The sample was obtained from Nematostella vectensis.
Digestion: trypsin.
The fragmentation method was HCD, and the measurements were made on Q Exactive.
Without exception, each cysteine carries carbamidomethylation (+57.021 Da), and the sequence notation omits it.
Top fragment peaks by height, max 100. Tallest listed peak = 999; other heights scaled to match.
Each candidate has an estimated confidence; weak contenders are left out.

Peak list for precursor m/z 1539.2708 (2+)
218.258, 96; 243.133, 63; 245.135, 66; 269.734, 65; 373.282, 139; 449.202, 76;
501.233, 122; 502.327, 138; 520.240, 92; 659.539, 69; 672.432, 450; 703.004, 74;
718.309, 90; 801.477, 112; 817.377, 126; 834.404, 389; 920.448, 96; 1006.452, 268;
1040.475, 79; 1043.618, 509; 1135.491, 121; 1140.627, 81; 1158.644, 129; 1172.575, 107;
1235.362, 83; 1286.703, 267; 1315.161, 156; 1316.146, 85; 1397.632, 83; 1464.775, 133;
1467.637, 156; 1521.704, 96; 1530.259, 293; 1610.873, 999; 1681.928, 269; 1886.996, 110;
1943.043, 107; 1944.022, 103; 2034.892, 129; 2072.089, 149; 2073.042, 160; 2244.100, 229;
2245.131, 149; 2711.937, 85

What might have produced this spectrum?
YGIDATNVGDEGGFAPNIQDNKEGLELLK
Reliability: 0.99

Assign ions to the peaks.
1610.873 y(14) | 1043.618 y(9) | 672.432 y(6) | 834.404 b(8) | 1530.259 prec-H2O++ | 1681.928 y(15) | 1006.452 b(10) | 1286.703 y(11) | 2244.100 y(21) | 1467.637 b(15) | 1315.161 y(25)++ | 2072.089 y(19) | 373.282 y(3) | 502.327 y(4) | 2034.892 b(20) | 1158.644 y(10) | 817.377 b(8)-NH3 | 1135.491 b(11) | 801.477 y(7) | 1943.043 y(18) | 520.240 b(5) | 718.309 b(7)-NH3 | 1140.627 y(10)-H2O | 449.202 b(4) | 243.133 LE internal

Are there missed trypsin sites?
The missed-cleavage count is 1, with no cut after K22.